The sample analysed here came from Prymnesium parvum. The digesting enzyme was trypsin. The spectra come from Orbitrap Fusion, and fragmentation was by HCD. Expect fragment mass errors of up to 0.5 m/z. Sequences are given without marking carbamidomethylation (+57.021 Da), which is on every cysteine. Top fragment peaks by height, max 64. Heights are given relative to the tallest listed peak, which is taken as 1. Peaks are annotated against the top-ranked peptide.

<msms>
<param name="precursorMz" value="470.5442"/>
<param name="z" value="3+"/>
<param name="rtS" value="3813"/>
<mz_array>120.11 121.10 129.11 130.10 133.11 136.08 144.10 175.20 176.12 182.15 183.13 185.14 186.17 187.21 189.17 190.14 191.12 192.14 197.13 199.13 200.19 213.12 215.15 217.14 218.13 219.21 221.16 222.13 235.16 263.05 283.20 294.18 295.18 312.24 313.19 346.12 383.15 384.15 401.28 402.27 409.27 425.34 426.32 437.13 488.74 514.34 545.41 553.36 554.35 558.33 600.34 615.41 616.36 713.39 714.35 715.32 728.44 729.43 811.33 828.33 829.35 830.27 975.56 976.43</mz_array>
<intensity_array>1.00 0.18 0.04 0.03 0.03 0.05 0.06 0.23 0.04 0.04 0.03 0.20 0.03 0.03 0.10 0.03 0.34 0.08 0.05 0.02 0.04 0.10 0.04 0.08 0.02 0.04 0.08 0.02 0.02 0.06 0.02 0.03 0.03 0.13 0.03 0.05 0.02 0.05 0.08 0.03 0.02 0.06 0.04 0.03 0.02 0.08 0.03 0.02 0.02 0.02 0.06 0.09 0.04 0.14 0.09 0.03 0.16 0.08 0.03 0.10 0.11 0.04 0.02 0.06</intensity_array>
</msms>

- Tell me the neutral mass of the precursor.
  1408.611 Da, found by subtracting 1.00728 from the m/z and multiplying the difference by 3.

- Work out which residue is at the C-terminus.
  R (arginine).

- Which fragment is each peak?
  175.20 is y1, 312.24 is y2, 425.34 is y3, 213.12 is y3++, 553.36 is y4, 713.39 is y5, 828.33 is y6, 975.56 is y7, 219.21 is b2, 294.18 is y2-H2O, 295.18 is y2-NH3, 191.12 is a2, 829.35 is a7, 120.11 is F immonium

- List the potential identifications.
  - AFDTFDCQLHR | secure

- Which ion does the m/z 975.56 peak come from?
  The peak at m/z 975.56 is assigned to y7, which represents the last 7 residues (FDCQLHR), charge 1+.

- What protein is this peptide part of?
  VDE lipocalin domain-containing protein (AB1Y20_002435, A0AB34J932), residues 155 to 165.

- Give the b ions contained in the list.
  b2.